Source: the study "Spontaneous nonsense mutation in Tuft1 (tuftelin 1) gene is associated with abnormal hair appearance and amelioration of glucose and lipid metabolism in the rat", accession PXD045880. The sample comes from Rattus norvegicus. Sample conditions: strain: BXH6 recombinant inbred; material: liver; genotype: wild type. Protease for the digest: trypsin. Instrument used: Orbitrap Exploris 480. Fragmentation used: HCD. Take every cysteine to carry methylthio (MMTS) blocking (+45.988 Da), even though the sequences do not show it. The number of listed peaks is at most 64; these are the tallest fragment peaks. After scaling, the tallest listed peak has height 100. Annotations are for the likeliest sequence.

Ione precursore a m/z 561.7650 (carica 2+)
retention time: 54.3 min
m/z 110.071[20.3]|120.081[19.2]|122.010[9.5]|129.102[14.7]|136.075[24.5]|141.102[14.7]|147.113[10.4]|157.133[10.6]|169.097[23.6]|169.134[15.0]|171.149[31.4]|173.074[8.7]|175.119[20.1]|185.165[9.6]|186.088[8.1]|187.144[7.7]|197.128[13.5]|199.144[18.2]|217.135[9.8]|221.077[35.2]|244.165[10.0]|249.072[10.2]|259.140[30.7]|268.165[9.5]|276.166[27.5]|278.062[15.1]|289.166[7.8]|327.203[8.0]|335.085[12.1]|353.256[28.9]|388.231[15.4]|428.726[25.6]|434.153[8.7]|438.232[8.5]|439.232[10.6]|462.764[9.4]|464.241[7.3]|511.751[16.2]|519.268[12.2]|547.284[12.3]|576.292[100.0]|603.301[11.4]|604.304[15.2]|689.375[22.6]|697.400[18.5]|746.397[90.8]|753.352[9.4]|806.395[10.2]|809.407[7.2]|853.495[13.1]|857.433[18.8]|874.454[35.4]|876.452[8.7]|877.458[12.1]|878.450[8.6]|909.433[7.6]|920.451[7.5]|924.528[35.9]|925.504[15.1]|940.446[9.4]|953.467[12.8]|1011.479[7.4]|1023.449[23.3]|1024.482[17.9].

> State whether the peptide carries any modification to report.
Negative.

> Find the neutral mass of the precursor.
1121.515 Da, found by subtracting 1.00728 from the m/z and multiplying the difference by 2.

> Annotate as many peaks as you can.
{"y1": 175.12, "y2": 289.17, "y3": 388.23, "y4": 519.27, "y5": 576.29, "y6": 689.38, "y7": 746.40, "y8": 874.45, "y9": 1023.45, "b2": 249.07, "b4": 434.15, "y8-NH3": 857.43, "a2": 221.08, "CQG internal": 335.09}

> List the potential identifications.
VCQGIGMVNR (99%)